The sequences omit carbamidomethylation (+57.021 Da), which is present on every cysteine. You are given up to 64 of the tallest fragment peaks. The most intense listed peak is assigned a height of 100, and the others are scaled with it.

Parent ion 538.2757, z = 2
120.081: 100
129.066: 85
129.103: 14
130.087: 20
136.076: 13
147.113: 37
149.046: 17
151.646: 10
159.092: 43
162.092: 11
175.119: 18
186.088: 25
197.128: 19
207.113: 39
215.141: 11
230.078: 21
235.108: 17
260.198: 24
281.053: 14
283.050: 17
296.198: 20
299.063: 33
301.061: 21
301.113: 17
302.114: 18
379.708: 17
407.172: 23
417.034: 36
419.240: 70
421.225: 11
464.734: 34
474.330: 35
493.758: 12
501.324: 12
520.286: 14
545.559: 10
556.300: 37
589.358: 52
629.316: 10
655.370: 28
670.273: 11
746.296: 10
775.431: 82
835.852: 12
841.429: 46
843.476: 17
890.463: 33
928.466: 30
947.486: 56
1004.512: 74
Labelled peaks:
y1+: 147.113
y2+: 260.198
y4+: 474.330
y5+: 589.358
y6+: 775.431
y7+: 890.463
y8+: 947.486
y9+: 1004.512
b2+: 129.066
b3+: 186.088
b4+: 301.113
y1-H2O+: 129.103
y1-NH3+: 130.087
y6-NH3++: 379.708
y9-H2O++: 493.758
internal-TL-H2O: 197.128
internal-TL: 215.141
internal-GGD: 230.078
internal-DW: 302.114
imm W: 159.092
Likeliest peptide: AGGDWDTLLK 99%
Modifications: none
Calculated monoisotopic mass: 1074.5346 Da
Error: +2.1 ppm
Share of listed intensity explained: 48%
Species: Aspergillus oryzae
Measured neutral mass: 1074.537 Da
Order taken from the database: T7-L8

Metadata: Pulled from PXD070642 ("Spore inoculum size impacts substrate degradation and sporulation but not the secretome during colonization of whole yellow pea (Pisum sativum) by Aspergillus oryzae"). Organisms in this study: Lathyrus oleraceus and Aspergillus oryzae RIB40. The study asks how spore inoculum size affects solid-state fermentation of whole yellow pea by Aspergillus oryzae, grown for 7 days. Aqueous extracts of colonized peas from different inoculum sizes were compared by secretome proteomics, alongside enzyme assays, colonization, biomass loss and sporulation. Recorded for this sample: material: aqueous extract of colonized pea; time: 7 days; medium: whole yellow pea (solid-state fermentation). Cleaved with trypsin. Data acquired on Orbitrap Exploris 480.